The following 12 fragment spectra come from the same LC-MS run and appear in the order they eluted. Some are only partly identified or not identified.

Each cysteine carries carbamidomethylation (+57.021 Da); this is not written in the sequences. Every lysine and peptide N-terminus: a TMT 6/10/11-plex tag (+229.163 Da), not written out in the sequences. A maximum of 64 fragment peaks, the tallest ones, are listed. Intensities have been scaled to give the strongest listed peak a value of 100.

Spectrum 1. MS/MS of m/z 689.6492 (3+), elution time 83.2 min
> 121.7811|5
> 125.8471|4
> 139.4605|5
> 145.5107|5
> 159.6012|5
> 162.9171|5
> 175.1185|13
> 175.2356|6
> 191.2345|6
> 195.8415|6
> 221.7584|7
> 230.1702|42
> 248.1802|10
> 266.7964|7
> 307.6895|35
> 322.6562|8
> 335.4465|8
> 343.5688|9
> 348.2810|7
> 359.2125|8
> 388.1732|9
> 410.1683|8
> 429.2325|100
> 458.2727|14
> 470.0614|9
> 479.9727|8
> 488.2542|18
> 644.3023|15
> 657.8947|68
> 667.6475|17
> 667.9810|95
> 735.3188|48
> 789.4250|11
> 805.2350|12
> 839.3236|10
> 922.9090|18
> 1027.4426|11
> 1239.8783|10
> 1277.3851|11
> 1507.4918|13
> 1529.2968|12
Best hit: EECSPNM(+15.99)DAGDRVSPR selected as M+2
Match confidence: moderate
Alternatives: EECSP(+15.99)NMDAGDRVSPR selected as M+2 (very low)
Same sequence; the site is what is uncertain.
Fragment matches, taking the likeliest candidate:
175.1185: y1
230.1702: whole tag
307.6895: y5(2+)
359.2125: b1
429.2325: y8(2+)
458.2727: y4
488.2542: b2
667.6475: p-64(3+)
667.9810: p-64(3+)+i
735.3188: b4

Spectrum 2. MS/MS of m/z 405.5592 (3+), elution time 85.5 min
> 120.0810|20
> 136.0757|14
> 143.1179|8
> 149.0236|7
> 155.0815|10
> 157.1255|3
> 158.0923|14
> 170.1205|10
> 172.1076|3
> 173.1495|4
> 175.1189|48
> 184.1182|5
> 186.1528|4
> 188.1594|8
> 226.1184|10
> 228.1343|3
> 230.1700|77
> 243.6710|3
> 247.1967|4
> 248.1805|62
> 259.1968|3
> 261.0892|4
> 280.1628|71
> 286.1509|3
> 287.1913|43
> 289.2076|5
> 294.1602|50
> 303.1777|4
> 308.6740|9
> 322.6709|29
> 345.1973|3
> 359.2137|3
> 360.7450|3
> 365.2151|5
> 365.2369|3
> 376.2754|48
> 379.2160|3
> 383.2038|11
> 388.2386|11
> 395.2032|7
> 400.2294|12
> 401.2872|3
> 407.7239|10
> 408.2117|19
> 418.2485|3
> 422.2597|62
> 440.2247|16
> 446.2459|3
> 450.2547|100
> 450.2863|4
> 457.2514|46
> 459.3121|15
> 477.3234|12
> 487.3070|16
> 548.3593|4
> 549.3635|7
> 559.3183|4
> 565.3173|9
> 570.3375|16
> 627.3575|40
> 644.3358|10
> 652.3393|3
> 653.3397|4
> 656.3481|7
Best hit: GYHGLGPQR selected as M+1
Match confidence: very high
Alternatives: nothing close
Modifications: only the fixed ones; Order not fixed by the main ion series: none
Fragment matches:
136.0757: imm(Y)
155.0815: internal-GP
158.0923: y1-17
175.1189: y1
226.1184: internal-PQ
228.1343: internal-GLG
230.1700: whole tag
259.1968: a1
286.1509: y2-17
287.1913: b1
294.1602: b3(2+)
303.1777: y2
322.6709: b4(2+)
379.2160: b5(2+)
383.2038: y3-17
400.2294: y3
407.7239: b6(2+)
422.2597: a2
440.2247: y4-17
450.2547: b2
457.2514: y4
559.3183: a3
570.3375: y5
627.3575: y6
644.3358: b4

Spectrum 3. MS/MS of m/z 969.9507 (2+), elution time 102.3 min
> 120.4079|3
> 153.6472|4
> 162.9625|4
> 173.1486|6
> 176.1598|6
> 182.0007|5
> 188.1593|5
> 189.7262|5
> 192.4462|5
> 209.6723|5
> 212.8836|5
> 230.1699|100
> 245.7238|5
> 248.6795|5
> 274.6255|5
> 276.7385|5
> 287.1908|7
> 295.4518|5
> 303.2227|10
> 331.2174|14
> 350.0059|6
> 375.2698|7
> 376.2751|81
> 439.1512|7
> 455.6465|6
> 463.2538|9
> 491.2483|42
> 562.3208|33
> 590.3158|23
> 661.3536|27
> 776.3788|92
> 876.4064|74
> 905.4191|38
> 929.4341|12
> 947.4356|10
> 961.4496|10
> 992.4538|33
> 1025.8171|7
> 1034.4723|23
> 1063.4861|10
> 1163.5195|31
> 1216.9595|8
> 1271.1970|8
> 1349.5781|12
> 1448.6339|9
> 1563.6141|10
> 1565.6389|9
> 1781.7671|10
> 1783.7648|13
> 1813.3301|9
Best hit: TCVADESAENCD(-18.01)K
Match confidence: low
Alternatives: TCVADESAE(-18.01)NCDK (low)
Same sequence; the site is what is uncertain.
Fragment matches, taking the likeliest candidate:
230.1699: whole tag
303.2227: a1
331.2174: b1
376.2751: y1
463.2538: a2
491.2483: b2
562.3208: a3
590.3158: b3
661.3536: b4
776.3788: b5
876.4064: y5
905.4191: b6
929.4341: y6-18
947.4356: y6
992.4538: b7
1034.4723: y7
1063.4861: b8
1163.5195: y8
1349.5781: y10
1448.6339: y11
1563.6141: b12

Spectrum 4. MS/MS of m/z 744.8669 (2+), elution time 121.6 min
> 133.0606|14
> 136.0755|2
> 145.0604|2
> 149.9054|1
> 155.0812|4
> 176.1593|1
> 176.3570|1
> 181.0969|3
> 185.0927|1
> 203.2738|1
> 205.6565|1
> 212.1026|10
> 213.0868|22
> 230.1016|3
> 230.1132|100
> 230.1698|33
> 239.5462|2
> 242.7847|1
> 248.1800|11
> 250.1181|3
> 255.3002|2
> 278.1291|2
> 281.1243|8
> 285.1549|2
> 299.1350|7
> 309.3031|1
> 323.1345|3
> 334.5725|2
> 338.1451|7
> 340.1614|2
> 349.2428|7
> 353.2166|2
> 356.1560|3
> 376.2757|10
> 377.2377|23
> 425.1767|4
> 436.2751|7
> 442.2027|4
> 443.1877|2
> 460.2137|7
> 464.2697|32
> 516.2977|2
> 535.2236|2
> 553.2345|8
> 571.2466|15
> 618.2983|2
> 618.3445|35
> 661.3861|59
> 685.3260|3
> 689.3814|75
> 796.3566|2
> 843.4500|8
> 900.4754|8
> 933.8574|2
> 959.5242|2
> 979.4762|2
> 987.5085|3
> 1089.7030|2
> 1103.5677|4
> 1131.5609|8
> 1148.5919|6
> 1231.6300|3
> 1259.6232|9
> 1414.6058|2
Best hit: FSPGAPGGSGSQPN
Match confidence: very high
Alternatives: nothing close
Modifications: only the fixed ones; Cleavage: one end was not made by the enzyme; Order not fixed by the main ion series: P3-G4, P6-G7, G10-S11
Fragment matches:
133.0606: y1
145.0604: internal-GS
155.0812: internal-PG
185.0927: internal-SP
212.1026: y2-18
213.0868: y2-17
230.1132: y2
230.1698: whole tag
299.1350: internal-PGGS
340.1614: y3-18
349.2428: a1
356.1560: internal-PGGSG
377.2377: b1
436.2751: a2
443.1877: internal-PGGSGS
464.2697: b2
571.2466: y6-18
618.3445: b4
661.3861: a5
689.3814: b5
843.4500: b7
900.4754: b8
987.5085: b9
1103.5677: a11
1131.5609: b11
1231.6300: a12
1259.6232: b12

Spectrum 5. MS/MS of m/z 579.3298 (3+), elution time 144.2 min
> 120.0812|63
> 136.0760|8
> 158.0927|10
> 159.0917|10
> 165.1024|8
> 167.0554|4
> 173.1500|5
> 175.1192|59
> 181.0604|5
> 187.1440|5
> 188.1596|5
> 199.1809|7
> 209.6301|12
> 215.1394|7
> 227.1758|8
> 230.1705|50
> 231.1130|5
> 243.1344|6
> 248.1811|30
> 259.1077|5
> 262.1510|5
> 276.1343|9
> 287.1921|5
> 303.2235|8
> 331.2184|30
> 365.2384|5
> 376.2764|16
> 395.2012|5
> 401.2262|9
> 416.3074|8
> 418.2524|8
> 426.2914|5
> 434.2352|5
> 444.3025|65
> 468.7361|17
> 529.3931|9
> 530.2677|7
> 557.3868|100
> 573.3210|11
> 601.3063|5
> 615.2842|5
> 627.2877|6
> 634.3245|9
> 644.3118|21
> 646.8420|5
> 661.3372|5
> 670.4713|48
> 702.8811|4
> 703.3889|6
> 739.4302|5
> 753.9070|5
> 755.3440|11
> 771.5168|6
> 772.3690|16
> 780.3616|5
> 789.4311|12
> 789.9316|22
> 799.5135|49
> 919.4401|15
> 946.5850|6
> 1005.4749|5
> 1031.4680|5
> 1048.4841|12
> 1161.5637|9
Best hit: TLLLEFQNESRR selected as M+1
Match confidence: very high
Alternatives: nothing close
Modifications: only the fixed ones; Order not fixed by the main ion series: N8-E9, S10-R11
Fragment matches:
120.0812: imm(F)
158.0927: y1-17
175.1192: y1
199.1809: internal-LL-28
209.6301: y3(2+)
215.1394: internal-LE-28
227.1758: internal-LL
230.1705: whole tag
243.1344: internal-LE
276.1343: internal-FQ
303.2235: a1
331.2184: b1
395.2012: y6(2+)
401.2262: y3-17
416.3074: a2
418.2524: y3
426.2914: b2-18
444.3025: b2
468.7361: y7(2+)
529.3931: a3
530.2677: y4-17
557.3868: b3
573.3210: p-17(3+)
644.3118: y5-17
661.3372: y5
670.4713: b4
702.8811: y11(2+)
703.3889: y11(2+)+i
771.5168: a5
772.3690: y6-17
799.5135: b5
919.4401: y7-17
946.5850: b6
1048.4841: y8-17
1161.5637: y9-17

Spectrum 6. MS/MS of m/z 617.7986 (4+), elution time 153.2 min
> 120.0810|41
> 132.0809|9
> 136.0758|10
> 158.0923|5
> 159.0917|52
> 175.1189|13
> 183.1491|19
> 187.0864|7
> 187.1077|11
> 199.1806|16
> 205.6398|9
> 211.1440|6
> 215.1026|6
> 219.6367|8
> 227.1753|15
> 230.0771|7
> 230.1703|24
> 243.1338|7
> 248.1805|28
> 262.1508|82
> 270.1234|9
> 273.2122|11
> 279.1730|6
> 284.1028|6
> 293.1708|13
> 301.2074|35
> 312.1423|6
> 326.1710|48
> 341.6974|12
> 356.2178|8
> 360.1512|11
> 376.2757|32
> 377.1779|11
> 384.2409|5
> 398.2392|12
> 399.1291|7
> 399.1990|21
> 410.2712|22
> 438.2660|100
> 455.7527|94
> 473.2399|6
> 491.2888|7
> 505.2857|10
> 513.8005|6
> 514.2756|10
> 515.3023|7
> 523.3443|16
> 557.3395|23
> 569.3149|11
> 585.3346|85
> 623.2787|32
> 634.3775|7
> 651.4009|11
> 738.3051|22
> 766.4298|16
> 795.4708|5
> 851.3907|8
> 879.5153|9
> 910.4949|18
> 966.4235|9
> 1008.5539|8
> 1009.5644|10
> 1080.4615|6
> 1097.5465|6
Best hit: AHFPLDVQWNDLDYM(+15.99)DSR selected as M+1
Match confidence: high
Alternatives: nothing close
Modifications: oxidation on M15; Order not fixed by the main ion series: W9-M15
Fragment matches:
120.0810: imm(F)
136.0758: imm(Y)
158.0923: y1-17
159.0917: imm(W)
175.1189: y1
183.1491: internal-PL-28
187.1077: internal-DV-28
211.1440: internal-PL
215.1026: internal-DV
219.6367: b2(2+)
230.0771: internal-ND
230.1703: whole tag
262.1508: y2
273.2122: a1
293.1708: b3(2+)
301.2074: b1
326.1710: internal-PLD
341.6974: b4(2+)
360.1512: y3-17
377.1779: y3
398.2392: b5(2+)
410.2712: a2
438.2660: b2
455.7527: b6(2+)
473.2399: internal-FPLD
505.2857: b7(2+)
557.3395: a3
569.3149: b8(2+)
585.3346: b3
623.2787: y5-64
738.3051: y6-64
795.4708: b5
851.3907: y7-64
910.4949: b6
1009.5644: b7
1080.4615: y9-64

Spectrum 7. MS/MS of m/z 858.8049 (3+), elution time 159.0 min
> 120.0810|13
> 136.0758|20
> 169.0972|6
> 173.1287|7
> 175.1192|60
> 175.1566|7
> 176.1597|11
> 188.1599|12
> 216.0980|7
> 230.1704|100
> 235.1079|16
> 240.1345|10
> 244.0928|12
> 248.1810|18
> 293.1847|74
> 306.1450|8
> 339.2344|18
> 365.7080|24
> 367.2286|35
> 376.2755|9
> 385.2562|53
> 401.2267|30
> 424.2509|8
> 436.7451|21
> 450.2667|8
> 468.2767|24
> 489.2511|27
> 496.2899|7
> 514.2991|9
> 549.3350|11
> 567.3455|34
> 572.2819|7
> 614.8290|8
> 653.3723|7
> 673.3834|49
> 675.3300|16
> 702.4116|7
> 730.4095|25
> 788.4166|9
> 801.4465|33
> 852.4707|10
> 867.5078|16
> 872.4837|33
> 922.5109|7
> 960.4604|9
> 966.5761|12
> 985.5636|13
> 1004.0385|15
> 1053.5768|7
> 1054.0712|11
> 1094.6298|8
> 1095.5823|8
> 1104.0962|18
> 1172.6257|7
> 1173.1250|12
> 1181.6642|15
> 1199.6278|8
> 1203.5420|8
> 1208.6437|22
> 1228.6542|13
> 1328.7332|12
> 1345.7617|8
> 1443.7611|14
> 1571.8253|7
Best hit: HTVYAALQDFSQVTLREPLR selected as M+1
Match confidence: very high
Alternatives: nothing close
Modifications: only the fixed ones; Order not fixed by the main ion series: Q8-D9, F10-R16, P18-L19
Fragment matches:
120.0810: imm(F)
136.0758: imm(Y)
175.1192: y1
216.0980: internal-SQ
230.1704: whole tag
235.1079: internal-YA
244.0928: internal-QD
306.1450: internal-YAA
339.2344: a1
365.7080: b4(2+)
367.2286: b1
385.2562: y3
401.2267: b5(2+)
436.7451: b6(2+)
450.2667: b2-18
468.2767: b2
496.2899: y4-18
514.2991: y4
549.3350: b3-18
567.3455: b3
614.8290: b9(2+)
653.3723: y5-17
673.3834: y11(2+)
702.4116: a4
730.4095: b4
801.4465: b5
852.4707: p-18(3+)
867.5078: y7-17
872.4837: b6
922.5109: y16(2+)
966.5761: y8-17
985.5636: b7
1004.0385: y17(2+)
1053.5768: y18(2+)
1054.0712: y18(2+)+i
1094.6298: y9-17
1095.5823: y19-17(2+)
1104.0962: y19(2+)
1181.6642: y10-17
1228.6542: b9
1328.7332: y11-17
1345.7617: y11
1443.7611: y12-17
1571.8253: y13-17

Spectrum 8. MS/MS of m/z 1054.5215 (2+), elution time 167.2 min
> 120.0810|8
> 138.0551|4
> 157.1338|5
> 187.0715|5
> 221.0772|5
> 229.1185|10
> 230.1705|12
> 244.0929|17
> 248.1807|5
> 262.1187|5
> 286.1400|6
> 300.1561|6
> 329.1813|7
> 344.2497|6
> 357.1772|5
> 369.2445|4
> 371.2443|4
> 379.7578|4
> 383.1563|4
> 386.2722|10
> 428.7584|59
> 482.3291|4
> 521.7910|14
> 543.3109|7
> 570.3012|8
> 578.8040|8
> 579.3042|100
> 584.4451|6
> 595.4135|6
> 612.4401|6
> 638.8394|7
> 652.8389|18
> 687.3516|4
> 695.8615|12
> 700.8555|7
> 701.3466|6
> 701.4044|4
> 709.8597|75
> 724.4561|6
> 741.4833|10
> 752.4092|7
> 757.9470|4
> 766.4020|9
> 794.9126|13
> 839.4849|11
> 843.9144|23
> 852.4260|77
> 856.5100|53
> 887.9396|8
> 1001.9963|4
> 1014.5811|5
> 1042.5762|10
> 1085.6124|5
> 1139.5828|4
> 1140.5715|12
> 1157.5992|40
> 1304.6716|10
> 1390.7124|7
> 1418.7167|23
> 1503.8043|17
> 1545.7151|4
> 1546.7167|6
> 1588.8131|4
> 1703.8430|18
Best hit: RLLEDGEDFNLGDALDS
Match confidence: very high
Alternatives: nothing close
Modifications: only the fixed ones; Cleavage: one end was not made by the enzyme; Order not fixed by the main ion series: G6-E7
Fragment matches:
120.0810: imm(F)
187.0715: internal-GE
221.0772: y2
229.1185: internal-LD
230.1705: whole tag
244.0929: internal-GDA
262.1187: internal-FN
286.1400: internal-LGD
300.1561: internal-DAL
357.1772: internal-LGDA
386.2722: b1
482.3291: b2-17
570.3012: b8-18(2+)
579.3042: b8(2+)
584.4451: a3
595.4135: b3-17
612.4401: b3
652.8389: b9(2+)
700.8555: b10-18(2+)
701.3466: b10-17(2+)
709.8597: b10(2+)
724.4561: b4-17
741.4833: b4
766.4020: b11(2+)
794.9126: b12(2+)
839.4849: b5-17
843.9144: b13-17(2+)
852.4260: b13(2+)
856.5100: b5
887.9396: b14(2+)
1001.9963: b16(2+)
1014.5811: a7
1042.5762: b7
1139.5828: b8-18
1140.5715: b8-17
1157.5992: b8
1304.6716: b9
1390.7124: a10
1418.7167: b10
1588.8131: b12
1703.8430: b13

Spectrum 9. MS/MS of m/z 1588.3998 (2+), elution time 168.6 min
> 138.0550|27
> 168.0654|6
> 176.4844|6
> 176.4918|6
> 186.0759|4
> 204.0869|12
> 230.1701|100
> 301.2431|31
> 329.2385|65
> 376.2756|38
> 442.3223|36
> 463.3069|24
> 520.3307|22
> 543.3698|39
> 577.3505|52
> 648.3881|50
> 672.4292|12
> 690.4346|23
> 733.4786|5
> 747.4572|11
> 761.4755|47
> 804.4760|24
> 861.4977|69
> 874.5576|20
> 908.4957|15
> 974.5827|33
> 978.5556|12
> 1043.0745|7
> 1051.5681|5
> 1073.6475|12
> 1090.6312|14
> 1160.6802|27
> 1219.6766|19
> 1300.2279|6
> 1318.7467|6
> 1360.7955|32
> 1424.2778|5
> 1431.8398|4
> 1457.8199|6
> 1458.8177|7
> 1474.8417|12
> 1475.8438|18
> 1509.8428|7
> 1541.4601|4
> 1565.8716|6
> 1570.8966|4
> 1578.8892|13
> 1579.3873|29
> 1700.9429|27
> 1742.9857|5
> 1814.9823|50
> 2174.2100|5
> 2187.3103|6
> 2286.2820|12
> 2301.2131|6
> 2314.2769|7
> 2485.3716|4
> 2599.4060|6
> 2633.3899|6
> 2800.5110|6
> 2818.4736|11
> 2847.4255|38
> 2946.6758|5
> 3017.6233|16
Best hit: VLTFALSEEVRPQDTVSVIGGVAGGSK selected as M+1
Match confidence: very high
Alternatives: nothing close
Modifications: only the fixed ones; Order not fixed by the main ion series: S7-E8, P12-D14, T15-V16
Fragment matches:
230.1701: whole tag
301.2431: a1
329.2385: b1
376.2756: y1
442.3223: b2
463.3069: y2
520.3307: y3
543.3698: b3
577.3505: y4
648.3881: y5
672.4292: b4-18
690.4346: b4
733.4786: a5
747.4572: y6
761.4755: b5
804.4760: y7
861.4977: y8
874.5576: b6
974.5827: y9
978.5556: y18(2+)
1043.0745: y19(2+)
1051.5681: b17(2+)
1073.6475: y10
1090.6312: b8
1160.6802: y11
1219.6766: b9
1318.7467: b10
1360.7955: y13
1457.8199: b11-17
1458.8177: b11-17+i
1474.8417: b11
1475.8438: b11+i
1578.8892: p-18(2+)
1579.3873: p-17(2+)
1700.9429: y16
1814.9823: b14
2286.2820: a19
2301.2131: y21
2314.2769: b19

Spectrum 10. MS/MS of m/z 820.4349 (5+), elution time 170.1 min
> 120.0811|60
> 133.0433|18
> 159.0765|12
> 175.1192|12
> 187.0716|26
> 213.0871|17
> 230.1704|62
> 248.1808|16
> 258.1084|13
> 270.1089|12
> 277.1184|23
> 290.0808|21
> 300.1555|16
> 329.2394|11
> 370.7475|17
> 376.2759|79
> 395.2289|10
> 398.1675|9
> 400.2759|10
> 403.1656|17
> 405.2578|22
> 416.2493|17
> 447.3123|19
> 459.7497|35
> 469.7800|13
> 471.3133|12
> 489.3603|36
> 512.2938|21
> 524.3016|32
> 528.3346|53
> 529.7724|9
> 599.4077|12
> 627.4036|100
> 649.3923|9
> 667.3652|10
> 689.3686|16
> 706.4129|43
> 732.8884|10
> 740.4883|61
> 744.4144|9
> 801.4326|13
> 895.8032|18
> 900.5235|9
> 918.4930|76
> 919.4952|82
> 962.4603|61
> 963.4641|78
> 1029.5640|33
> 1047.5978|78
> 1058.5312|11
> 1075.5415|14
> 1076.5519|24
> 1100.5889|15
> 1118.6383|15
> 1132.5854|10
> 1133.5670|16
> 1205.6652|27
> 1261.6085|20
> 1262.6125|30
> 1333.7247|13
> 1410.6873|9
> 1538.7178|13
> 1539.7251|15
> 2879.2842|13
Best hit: VAAGVLCELAQDKEAADAIDAEGASAPLM(+15.99)ELLHSR selected as M+2
Match confidence: moderate
Alternatives: VAAGVLCELAQDKEAADAIDAEGASAP(+15.99)LMELLHSR selected as M+2 (very low)
Same sequence; the site is what is uncertain.
Fragment matches, taking the likeliest candidate:
133.0433: imm(C(cam))
175.1192: y1
230.1704: whole tag
329.2394: b1
400.2759: b2
471.3133: b3
512.2938: y4
528.3346: b4
599.4077: a5
627.4036: b5
740.4883: b6
900.5235: b7
1029.5640: b8
1047.5978: y9-64
1100.5889: b17(2+)
1118.6383: y10-64
1205.6652: y11-64
1333.7247: y13-64

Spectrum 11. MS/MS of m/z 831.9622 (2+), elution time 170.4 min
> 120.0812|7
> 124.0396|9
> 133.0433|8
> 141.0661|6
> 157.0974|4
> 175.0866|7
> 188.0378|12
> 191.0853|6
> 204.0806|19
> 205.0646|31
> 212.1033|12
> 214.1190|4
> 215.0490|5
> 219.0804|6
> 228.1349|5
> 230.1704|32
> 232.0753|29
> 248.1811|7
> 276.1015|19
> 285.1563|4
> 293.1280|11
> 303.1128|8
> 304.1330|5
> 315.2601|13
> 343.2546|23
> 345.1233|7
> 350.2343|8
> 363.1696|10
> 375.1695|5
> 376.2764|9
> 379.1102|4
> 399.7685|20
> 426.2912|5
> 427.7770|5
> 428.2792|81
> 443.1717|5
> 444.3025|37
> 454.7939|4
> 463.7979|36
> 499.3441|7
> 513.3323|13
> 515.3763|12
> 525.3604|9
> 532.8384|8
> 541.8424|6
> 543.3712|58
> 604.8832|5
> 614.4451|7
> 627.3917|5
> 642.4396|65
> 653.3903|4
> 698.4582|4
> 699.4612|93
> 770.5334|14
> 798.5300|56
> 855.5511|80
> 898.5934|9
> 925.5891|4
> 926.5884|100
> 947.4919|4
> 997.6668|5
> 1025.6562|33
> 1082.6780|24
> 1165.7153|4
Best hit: ITVVGVGAVGM(+15.99)ACAI
Match confidence: very high
Alternatives: nothing close
Modifications: oxidation on M11; Cleavage: one end was not made by the enzyme; Order not fixed by the main ion series: M11-A12, C13-I15
Fragment matches:
133.0433: imm(C(cam))
157.0974: internal-VG
191.0853: internal-M(+15.99)A-28
204.0806: internal-AC-28
205.0646: internal-GM(+15.99)
214.1190: internal-GVG
219.0804: internal-M(+15.99)A
228.1349: internal-VGA
230.1704: whole tag
232.0753: internal-AC
276.1015: internal-GM(+15.99)A
285.1563: internal-GVGA
303.1128: internal-ACA
304.1330: internal-VGM(+15.99)
315.2601: a1
343.2546: b1
363.1696: y3
375.1695: internal-AVGM(+15.99)
379.1102: internal-M(+15.99)AC
426.2912: b2-18
444.3025: b2
515.3763: a3
525.3604: b3-18
543.3712: b3
614.4451: a4
642.4396: b4
699.4612: b5
770.5334: a6
798.5300: b6
855.5511: b7
898.5934: a8
926.5884: b8
997.6668: a9
1025.6562: b9
1082.6780: b10
1165.7153: b11-64

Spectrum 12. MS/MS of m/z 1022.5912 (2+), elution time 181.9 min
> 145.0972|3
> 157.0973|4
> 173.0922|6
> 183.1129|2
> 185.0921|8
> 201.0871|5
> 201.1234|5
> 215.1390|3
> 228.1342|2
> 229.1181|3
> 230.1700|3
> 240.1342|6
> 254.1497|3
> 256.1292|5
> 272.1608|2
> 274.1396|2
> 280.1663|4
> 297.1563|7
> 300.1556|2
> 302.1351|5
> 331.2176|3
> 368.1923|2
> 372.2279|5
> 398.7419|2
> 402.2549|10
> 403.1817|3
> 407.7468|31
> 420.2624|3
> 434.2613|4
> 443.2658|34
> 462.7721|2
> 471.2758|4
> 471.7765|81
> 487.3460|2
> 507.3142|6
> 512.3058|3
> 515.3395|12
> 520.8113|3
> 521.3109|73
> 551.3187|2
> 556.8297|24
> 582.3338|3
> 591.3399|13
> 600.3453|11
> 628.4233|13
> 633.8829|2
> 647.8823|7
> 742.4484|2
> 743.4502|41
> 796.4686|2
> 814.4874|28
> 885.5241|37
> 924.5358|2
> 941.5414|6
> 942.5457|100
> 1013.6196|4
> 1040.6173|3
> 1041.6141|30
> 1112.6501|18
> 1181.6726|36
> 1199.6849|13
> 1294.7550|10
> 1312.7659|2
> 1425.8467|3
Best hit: TALLDAAGVASLLTTAEVV
Match confidence: very high
Alternatives: nothing close
Modifications: only the fixed ones; Cleavage: one end was not made by the enzyme; Order not fixed by the main ion series: T14-V19
Fragment matches:
145.0972: internal-TA-28
157.0973: internal-GV
173.0922: internal-TA
183.1129: internal-SL-18
201.0871: internal-AE
201.1234: internal-SL
215.1390: internal-LT
228.1342: internal-AGV
229.1181: internal-LD
230.1700: whole tag
254.1497: internal-ASL-18
256.1292: internal-TTA-18
272.1608: internal-ASL
274.1396: internal-TTA
300.1556: internal-LDA
302.1351: internal-TAE
331.2176: b1
402.2549: b2
403.1817: internal-TTAE
487.3460: a3
515.3395: b3
628.4233: b4
743.4502: b5
814.4874: b6
885.5241: b7
924.5358: b8-18
942.5457: b8
1013.6196: a9
1041.6141: b9
1112.6501: b10
1181.6726: b11-18
1199.6849: b11
1294.7550: b12-18
1312.7659: b12
1425.8467: b13

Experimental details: Sample source (organism): Homo sapiens. The sample: material: lung tissue; clinical group: never-smoker lung adenocarcinoma without EGFR or ALK alteration; extract: tryptic peptides, high-pH reversed-phase fraction, global proteome; fraction: 17. The proteins underwent trypsin digestion. Spectra were acquired by HCD fragmentation; the instrument was Q Exactive.